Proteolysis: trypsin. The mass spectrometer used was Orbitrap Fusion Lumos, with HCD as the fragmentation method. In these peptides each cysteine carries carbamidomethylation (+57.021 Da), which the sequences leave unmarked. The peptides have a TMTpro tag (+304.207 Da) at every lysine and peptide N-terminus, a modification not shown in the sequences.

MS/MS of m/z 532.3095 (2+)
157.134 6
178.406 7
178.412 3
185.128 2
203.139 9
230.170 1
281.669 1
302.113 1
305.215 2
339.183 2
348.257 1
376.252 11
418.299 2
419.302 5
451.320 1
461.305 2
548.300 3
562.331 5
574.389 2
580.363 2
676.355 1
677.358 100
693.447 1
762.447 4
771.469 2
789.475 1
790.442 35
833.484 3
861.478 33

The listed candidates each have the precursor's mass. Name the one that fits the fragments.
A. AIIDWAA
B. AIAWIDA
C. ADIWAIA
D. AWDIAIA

Best fit: D

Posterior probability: 98%
Matched peaks: 185.128: y2-H2O+ | 203.139: y2+ | 302.113: internal-WD | 305.215: whole tag | 348.257: a1+ | 376.252: b1+ | 562.331: b2+ | 677.358: b3+ | 762.447: a4+ | 790.442: b4+ | 833.484: a5+ | 861.478: b5+